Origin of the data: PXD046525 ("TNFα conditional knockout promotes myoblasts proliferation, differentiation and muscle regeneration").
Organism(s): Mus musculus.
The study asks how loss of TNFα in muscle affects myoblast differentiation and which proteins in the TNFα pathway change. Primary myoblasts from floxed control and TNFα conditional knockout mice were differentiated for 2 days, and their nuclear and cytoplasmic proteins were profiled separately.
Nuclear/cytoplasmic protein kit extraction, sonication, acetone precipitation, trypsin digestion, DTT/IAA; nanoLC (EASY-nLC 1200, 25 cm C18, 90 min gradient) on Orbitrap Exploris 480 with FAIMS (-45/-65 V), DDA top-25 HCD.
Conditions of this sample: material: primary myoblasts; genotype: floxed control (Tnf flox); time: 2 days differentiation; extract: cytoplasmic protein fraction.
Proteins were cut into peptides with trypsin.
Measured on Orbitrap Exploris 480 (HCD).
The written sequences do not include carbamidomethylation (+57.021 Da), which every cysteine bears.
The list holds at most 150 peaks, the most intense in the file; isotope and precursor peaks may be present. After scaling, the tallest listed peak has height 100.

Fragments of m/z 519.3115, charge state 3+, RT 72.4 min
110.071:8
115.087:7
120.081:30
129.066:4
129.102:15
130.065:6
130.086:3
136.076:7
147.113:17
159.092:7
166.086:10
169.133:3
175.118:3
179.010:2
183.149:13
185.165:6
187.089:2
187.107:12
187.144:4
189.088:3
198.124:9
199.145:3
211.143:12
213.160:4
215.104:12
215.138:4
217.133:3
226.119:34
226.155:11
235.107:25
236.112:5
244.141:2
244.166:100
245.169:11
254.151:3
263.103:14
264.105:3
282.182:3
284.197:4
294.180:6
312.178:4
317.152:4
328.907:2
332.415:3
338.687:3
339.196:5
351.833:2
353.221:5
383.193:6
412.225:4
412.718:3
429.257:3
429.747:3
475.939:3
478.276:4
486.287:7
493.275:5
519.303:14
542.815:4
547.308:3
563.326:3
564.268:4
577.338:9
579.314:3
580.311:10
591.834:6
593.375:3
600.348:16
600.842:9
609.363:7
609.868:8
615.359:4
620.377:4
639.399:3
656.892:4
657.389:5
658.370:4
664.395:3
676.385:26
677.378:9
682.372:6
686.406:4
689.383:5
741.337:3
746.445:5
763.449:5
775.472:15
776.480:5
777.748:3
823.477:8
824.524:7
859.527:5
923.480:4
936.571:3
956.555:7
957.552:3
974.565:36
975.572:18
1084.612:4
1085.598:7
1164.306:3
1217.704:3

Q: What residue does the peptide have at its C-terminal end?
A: The residue is lysine (K).

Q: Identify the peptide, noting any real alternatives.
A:
#1 LPQPLAIHTLLDPK, probability 99%

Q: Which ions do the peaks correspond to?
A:
244.166,y(2)
147.113,y(1)
129.102,y(1)-H2O
183.149,a(2)
211.143,b(2)
245.169,y(2) isotope
226.155,y(2)-H2O
600.842,y(11)-NH3²⁺
823.477,y(7)
110.071,immonium H
609.868,y(11)²⁺ isotope
486.287,b(9)²⁺
609.363,y(11)²⁺
657.389,b(12)²⁺ isotope
339.196,b(3)
656.892,b(12)²⁺
686.406,y(6)
620.377,b(6)
664.395,y(12)-H2O²⁺
282.182,PLA internal
130.086,y(1)-NH3
1217.704,y(11)

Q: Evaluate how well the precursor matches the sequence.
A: The calculated m/z is 519.3117, so the error is -0.4 ppm.

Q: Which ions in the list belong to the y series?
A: y1, y2, y6, y7 and y11.

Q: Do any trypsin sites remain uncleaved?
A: It has none.

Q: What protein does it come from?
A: tRNA (cytidine(32)/guanosine(34)-2'-O)-methyltransferase (Ftsj1, Q8CBC7), residues 303 to 316.